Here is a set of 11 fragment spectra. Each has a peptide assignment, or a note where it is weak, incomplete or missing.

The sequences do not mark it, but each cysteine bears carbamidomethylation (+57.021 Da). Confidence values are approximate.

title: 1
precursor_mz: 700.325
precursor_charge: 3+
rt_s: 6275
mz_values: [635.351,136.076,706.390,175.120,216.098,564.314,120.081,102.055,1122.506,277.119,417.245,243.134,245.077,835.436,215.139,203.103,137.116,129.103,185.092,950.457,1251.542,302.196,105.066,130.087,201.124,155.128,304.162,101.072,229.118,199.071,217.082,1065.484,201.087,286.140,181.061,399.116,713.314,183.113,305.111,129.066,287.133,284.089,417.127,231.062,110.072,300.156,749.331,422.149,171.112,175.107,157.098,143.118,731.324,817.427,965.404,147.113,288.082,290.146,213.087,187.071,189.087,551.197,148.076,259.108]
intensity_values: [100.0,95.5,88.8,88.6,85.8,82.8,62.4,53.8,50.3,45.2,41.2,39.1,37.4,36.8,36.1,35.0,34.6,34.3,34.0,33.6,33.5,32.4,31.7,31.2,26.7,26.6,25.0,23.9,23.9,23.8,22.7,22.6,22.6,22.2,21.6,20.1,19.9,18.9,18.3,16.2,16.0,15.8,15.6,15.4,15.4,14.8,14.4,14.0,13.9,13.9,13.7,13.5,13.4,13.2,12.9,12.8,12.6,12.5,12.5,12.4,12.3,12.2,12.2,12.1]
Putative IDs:
  TTTTN(deam)TQVEGDDEAAFLER (confidence 65%)
  TTTTNTQ(deam)VEGDDEAAFLER (confidence 35%)
Ions assigned, assuming the first: 101.072 imm(Q) | 102.055 imm(E) | 120.081 imm(F) | 175.107 a2 | 175.120 y1 | 185.092 b2-H2O | 187.071 int EG | 189.087 int TN(deam)-CO | 199.071 int TN(deam)-H2O | 201.087 int EA | 201.124 int VE-CO | 203.103 b2 | 215.139 int LE-CO | 217.082 int TN(deam) | 229.118 int VE | 231.062 int DD | 243.134 int LE | 245.077 int DE | 286.140 b3-H2O | 287.133 y2-NH3 | 288.082 int GDD | 304.162 y2 | 417.127 int EGDD | 417.245 y3 | 564.314 y4 | 635.351 y5 | 706.390 y6 | 731.324 b7-H2O | 749.331 b7 | 817.427 y7-H2O | 835.436 y7 | 950.457 y8 | 1065.484 y9 | 1122.506 y10 | 1251.542 y11

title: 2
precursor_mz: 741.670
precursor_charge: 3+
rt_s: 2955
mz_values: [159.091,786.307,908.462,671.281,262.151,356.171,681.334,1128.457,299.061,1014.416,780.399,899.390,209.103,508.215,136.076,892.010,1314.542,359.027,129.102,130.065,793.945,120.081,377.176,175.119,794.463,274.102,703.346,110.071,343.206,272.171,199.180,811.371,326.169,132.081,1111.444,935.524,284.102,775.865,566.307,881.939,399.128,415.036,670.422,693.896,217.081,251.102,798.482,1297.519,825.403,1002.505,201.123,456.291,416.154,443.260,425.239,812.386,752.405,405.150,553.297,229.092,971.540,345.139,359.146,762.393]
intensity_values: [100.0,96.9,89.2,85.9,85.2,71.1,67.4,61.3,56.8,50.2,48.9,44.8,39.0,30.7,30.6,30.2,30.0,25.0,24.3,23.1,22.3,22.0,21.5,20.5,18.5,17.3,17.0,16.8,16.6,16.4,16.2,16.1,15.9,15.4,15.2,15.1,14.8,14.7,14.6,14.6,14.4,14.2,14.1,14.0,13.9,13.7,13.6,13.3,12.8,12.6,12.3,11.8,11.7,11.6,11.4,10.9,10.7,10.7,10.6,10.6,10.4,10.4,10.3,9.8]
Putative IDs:
  AHFPLDVQWNDLDYMDSR with an M+1 precursor (confidence 90%)
Ions assigned: 110.071 imm(H) | 120.081 imm(F) | 136.076 imm(Y) | 159.091 imm(W) | 175.119 y1 | 209.103 b2 | 262.151 y2 | 326.169 int PLD | 356.171 b3 | 377.176 y3 | 416.154 int WND | 425.239 int PLDV | 508.215 y4 | 553.297 int PLDVQ | 566.307 b5 | 671.281 y5 | 681.334 b6 | 752.405 a7 | 762.393 b7-H2O | 780.399 b7 | 786.307 y6 | 899.390 y7 | 908.462 b8 | 1014.416 y8 | 1128.457 y9 | 1297.519 y10-NH3 | 1314.542 y10

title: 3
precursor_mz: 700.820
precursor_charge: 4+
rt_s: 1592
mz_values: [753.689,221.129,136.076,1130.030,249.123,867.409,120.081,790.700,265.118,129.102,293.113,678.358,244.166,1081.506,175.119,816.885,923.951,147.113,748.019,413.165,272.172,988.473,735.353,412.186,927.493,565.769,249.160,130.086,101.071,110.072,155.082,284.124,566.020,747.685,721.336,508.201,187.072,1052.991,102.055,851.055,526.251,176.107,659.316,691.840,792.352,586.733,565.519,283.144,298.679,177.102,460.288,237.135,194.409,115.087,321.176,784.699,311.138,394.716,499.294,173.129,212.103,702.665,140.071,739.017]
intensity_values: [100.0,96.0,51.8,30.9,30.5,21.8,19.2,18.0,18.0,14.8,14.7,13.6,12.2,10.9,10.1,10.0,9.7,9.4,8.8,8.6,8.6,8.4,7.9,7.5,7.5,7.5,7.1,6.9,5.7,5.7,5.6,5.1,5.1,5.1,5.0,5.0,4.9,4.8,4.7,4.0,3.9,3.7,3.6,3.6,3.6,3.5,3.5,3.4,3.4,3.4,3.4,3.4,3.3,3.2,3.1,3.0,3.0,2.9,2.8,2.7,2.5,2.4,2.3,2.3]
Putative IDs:
  TFYEPGEEITYSCKPGYVSRGGM(ox)R (confidence 45%)
  GPQESPQKMSEEVRAEPQEEEEEK (confidence 5%)
Ions assigned, assuming the first: 102.055 imm(E) | 120.081 imm(F) | 136.076 imm(Y) | 175.119 y1 | 221.129 a2 | 249.123 b2 | 284.124 int EPG | 412.186 b3 | 413.165 int EPGE | 526.251 int PGEEI | 702.665 y18^3

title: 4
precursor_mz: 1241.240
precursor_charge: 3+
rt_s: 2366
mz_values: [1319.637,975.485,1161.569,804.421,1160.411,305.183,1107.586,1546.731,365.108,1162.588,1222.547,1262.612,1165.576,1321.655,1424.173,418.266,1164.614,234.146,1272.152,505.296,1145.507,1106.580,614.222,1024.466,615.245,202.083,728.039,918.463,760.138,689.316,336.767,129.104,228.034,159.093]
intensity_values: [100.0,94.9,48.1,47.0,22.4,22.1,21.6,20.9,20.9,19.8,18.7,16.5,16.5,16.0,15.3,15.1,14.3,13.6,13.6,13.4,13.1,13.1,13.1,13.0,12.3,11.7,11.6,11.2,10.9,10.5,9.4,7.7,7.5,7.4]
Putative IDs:
  NSNWESSASKPVSGWGEGGQNEIGTWGNGGNASLASK with an M+1 precursor (confidence 80%)
Ions assigned: 129.104 y1-H2O | 159.093 imm(W) | 202.083 b2 | 234.146 y2 | 305.183 y3 | 418.266 y4 | 505.296 y5 | 614.222 b5-NH3 | 804.421 y9 | 918.463 y10 | 975.485 y11 | 1161.569 y12 | 1262.612 y13 | 1319.637 y14

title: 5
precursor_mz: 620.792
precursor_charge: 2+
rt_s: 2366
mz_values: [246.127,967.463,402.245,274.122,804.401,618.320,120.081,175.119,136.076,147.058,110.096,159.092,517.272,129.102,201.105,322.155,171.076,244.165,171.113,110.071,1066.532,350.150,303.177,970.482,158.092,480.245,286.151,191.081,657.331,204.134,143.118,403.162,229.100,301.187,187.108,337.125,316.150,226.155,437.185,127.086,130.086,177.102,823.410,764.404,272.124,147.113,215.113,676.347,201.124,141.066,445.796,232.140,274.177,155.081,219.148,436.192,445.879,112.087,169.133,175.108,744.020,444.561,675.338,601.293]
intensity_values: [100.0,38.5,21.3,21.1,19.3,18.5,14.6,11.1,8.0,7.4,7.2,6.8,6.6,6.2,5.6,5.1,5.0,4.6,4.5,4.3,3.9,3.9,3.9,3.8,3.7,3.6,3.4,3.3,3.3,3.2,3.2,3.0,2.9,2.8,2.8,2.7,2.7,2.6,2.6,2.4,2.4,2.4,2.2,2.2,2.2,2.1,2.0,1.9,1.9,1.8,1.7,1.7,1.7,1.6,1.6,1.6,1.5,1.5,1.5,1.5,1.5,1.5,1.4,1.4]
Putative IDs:
  (carb)-MVYWTDVAGR (confidence 99%)
Ions assigned: 112.087 imm(R-NH3) | 136.076 imm(Y) | 143.118 int VA-CO | 147.058 a1 | 158.092 y1-NH3 | 159.092 imm(W) | 171.113 int VA | 175.119 y1 | 215.113 y2-NH3 | 232.140 y2 | 246.127 a2 | 274.122 b2 | 286.151 y3-NH3 | 303.177 y3 | 316.150 int TDV | 322.155 int YW-CO | 350.150 int YW | 402.245 y4 | 403.162 int WTD | 437.185 b3 | 517.272 y5 | 601.293 y6-NH3 | 618.320 y6 | 804.401 y7 | 967.463 y8 | 1066.532 y9

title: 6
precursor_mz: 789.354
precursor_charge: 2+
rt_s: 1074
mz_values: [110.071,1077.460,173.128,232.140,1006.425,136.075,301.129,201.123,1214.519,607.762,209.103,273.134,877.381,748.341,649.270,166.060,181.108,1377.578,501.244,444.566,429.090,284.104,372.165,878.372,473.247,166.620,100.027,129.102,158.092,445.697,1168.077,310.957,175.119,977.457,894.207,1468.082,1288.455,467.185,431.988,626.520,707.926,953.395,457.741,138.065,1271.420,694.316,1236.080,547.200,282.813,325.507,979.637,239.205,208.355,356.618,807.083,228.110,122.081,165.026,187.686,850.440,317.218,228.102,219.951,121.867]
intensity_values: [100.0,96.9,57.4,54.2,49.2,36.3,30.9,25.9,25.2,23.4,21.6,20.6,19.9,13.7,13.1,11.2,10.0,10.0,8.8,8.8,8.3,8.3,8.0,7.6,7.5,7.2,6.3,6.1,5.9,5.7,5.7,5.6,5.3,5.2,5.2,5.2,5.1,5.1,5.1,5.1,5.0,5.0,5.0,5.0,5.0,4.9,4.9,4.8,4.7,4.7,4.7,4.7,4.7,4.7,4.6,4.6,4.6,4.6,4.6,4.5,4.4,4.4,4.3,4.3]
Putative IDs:
  TVYHAEEIQCN(deam)GR (confidence 98%)
Ions assigned: 110.071 imm(H) | 136.075 imm(Y) | 158.092 y1-NH3 | 173.128 a2 | 175.119 y1 | 181.108 int HA-CO | 201.123 b2 | 209.103 int HA | 232.140 y2 | 273.134 int YH-CO | 301.129 int YH | 372.165 int YHA | 467.185 int HAEE | 473.247 a4 | 501.244 b4 | 607.762 y10^2 | 748.341 y6 | 877.381 y7 | 1006.425 y8 | 1077.460 y9 | 1214.519 y10 | 1377.578 y11

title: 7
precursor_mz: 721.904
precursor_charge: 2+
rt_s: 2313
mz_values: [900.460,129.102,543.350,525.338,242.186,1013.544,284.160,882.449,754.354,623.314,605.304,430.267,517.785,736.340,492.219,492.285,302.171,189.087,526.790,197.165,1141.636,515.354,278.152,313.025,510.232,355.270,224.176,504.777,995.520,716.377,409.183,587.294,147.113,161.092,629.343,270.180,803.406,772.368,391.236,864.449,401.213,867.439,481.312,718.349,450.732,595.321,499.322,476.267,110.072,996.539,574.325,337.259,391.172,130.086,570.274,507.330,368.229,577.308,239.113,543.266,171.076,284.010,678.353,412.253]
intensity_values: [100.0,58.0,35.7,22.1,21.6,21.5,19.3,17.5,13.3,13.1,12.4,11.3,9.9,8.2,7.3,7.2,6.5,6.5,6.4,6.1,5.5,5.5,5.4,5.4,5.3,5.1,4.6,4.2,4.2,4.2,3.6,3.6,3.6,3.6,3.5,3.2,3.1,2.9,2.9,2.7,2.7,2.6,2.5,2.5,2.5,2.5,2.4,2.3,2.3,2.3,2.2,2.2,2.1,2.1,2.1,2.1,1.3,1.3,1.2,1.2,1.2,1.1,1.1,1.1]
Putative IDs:
  TSIKIPSSHTLMK (confidence 99%)
Ions assigned: 110.072 imm(H) | 129.102 y1-H2O | 130.086 y1-NH3 | 147.113 y1 | 161.092 a2 | 171.076 b2-H2O | 189.087 b2 | 239.113 int HT | 242.186 int IK | 278.152 y2 | 284.160 b3-H2O | 302.171 b3 | 355.270 int IKI | 391.236 y3 | 409.183 int PSSH | 412.253 b4-H2O | 430.267 b4 | 450.732 y8^2 | 476.267 b9^2 | 492.285 y4 | 510.232 int PSSHT | 515.354 a5 | 517.785 b10-H2O^2 | 525.338 b5-H2O | 526.790 b10^2 | 543.350 b5 | 574.325 b11-H2O^2 | 623.314 int PSSHTL | 629.343 y5 | 716.377 y6 | 803.406 y7 | 882.449 y8-H2O | 900.460 y8 | 1013.544 y9 | 1141.636 y10

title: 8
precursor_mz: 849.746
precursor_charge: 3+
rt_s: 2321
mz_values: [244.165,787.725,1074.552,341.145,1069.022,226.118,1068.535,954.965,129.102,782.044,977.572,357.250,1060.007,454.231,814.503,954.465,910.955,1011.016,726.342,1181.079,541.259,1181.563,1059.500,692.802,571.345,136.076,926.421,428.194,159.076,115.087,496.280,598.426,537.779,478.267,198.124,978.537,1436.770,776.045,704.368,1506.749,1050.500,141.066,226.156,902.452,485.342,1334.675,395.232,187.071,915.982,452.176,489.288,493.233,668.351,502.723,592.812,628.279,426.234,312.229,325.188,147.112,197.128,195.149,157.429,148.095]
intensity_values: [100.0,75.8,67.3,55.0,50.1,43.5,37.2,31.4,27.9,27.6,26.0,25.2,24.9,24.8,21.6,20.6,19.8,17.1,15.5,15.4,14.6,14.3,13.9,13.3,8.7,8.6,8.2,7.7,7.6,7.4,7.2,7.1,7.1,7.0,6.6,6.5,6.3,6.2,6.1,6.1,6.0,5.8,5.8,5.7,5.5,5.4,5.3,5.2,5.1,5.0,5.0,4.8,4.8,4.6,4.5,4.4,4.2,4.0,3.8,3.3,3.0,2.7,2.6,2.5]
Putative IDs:
  GEPQDLSGQEATNNEYSEIKIPK (confidence 99%)
Ions assigned: 129.102 y1-H2O | 136.076 imm(Y) | 147.112 y1 | 159.076 a2 | 187.071 b2 | 226.156 y2-H2O | 244.165 y2 | 341.145 int PQD | 357.250 y3 | 454.231 int PQDL | 485.342 y4 | 489.288 y8^2 | 541.259 int PQDLS | 598.426 y5 | 787.725 y21^3 | 814.503 y7 | 902.452 y16-NH3^2 | 910.955 y16^2 | 954.465 y17^2 | 954.965 y17^2 M+1 | 977.572 y8 | 1011.016 y18^2 | 1060.007 y19-NH3^2 | 1068.535 y19^2 | 1181.079 y21^2 | 1334.675 y11

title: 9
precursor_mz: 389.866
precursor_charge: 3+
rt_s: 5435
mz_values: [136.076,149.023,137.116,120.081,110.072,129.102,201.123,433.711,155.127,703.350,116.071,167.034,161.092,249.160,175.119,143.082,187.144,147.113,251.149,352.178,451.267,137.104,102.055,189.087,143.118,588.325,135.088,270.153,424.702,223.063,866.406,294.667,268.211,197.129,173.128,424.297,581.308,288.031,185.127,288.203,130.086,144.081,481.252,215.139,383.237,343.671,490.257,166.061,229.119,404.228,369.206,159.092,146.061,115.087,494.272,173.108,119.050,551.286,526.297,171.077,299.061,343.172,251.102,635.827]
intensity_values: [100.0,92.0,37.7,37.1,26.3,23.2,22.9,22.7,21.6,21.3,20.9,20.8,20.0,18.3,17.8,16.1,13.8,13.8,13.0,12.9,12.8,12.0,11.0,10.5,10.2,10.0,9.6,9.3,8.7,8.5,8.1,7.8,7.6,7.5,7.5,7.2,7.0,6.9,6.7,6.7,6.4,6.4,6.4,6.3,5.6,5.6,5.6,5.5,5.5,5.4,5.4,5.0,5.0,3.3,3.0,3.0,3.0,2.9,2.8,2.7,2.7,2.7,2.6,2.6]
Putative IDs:
  STLYN(deam)HYLR (confidence 99%)
Ions assigned: 110.072 imm(H) | 136.076 imm(Y) | 161.092 a2 | 171.077 b2-H2O | 175.119 y1 | 189.087 b2 | 288.203 y2 | 294.667 y4^2 | 352.178 y5^2 | 433.711 y6^2 | 451.267 y3 | 490.257 y7^2 | 588.325 y4 | 703.350 y5

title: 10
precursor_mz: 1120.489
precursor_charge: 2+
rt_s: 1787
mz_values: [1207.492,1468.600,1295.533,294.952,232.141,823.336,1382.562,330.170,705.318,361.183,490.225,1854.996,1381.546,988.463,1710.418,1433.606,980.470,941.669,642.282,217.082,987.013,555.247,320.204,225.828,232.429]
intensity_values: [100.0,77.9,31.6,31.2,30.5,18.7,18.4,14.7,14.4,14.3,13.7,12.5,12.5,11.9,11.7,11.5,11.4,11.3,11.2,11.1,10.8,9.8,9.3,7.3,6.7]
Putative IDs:
  TDLANGSLSSSPEEM(ox)SGAEEGR (confidence 90%)
Ions assigned: 217.082 b2 | 232.141 y2 | 330.170 b3 | 361.183 y3 | 490.225 y4 | 555.247 b6-NH3 | 642.282 b7-NH3 | 705.318 y7 | 1207.492 y11 | 1381.546 y13 | 1468.600 y14

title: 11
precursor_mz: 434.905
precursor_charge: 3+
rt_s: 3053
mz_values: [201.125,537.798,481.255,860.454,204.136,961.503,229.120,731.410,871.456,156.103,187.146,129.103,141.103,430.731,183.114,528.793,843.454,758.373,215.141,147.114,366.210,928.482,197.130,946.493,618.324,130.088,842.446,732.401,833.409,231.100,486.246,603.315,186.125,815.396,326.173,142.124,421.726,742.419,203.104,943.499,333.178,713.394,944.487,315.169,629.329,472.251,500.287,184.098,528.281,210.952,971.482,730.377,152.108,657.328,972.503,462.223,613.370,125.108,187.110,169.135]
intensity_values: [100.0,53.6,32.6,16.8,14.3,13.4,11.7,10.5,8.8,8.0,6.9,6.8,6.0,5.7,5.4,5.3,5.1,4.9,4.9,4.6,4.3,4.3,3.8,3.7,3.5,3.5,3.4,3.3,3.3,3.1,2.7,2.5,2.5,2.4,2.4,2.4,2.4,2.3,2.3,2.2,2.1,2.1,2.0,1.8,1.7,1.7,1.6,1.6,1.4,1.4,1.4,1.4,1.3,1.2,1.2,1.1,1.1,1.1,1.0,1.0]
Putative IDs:
  DILTELREEGK (confidence 99%)
Ions assigned: 129.103 y1-H2O | 130.088 y1-NH3 | 147.114 y1 | 186.125 y2-H2O | 187.110 y2-NH3 | 187.146 int LT-CO | 197.130 int LT-H2O | 201.125 a2 | 203.104 int TE-CO | 204.136 y2 | 215.141 int LT | 229.120 b2 | 231.100 int TE | 315.169 y3-H2O | 333.178 y3 | 366.210 y6^2 | 421.726 y7-H2O^2 | 430.731 y7^2 | 462.223 y4 | 472.251 y8-H2O^2 | 481.255 y8^2 | 500.287 int TELR | 528.281 int ELRE | 528.793 y9-H2O^2 | 537.798 y9^2 | 618.324 y5 | 713.394 y6-H2O | 731.410 y6 | 842.446 y7-H2O | 860.454 y7 | 943.499 y8-H2O | 961.503 y8

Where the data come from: The material is from Homo sapiens. Protease: trypsin. Ion dissociation was performed by HCD.